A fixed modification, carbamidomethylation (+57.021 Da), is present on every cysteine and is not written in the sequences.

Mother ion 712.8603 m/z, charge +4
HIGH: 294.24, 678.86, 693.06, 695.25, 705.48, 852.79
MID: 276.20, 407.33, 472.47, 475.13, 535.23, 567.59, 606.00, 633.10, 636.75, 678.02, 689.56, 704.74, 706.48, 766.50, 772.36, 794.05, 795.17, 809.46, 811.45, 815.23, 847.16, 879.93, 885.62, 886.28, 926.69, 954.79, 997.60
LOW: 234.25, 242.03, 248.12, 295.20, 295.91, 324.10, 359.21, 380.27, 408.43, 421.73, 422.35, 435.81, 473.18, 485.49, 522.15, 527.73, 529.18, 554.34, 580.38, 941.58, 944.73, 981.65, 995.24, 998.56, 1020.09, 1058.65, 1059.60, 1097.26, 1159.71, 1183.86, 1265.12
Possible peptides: {"GHVLQFEWHQNSLLTN(deam)THPNFLSK": "65%", "GHVLQFEWHQNSLLTNTHPN(deam)FLSK": "15%", "GHVLQFEWHQN(deam)SLLTNTHPNFLSK": "10%"}
Protein's organism: Saccharomyces cerevisiae
Annotated peaks, assuming the first: 234.25 [y2], 705.48 [y6], 472.47 [y8^2+], 1058.65 [y9], 1159.71 [y10], 580.38 [y10^2+], 794.05 [y14^2+], 926.69 [y16^2+], 772.36 [y19^3+], 815.23 [y20^3+], 852.79 [y21^3+], 885.62 [y22^3+], 294.24 [b3], 407.33 [b4], 535.23 [b5], 811.45 [b7], 997.60 [b8], 276.20 [b3-H2O], 995.24 [b17-H2O^2+], 408.43 [b4 M+1], 706.48 [y6 M+1], 998.56 [b8 M+1]

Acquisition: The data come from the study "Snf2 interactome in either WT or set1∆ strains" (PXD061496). Taxonomy: Saccharomyces cerevisiae. Experimental condition: material: Snf2-GFP affinity purification; extract: GFP nanobody pull-down, in-gel trypsin digest. The protease used was trypsin. MS used: Orbitrap Fusion. The fragment scans are low resolution (about ±0.5 m/z).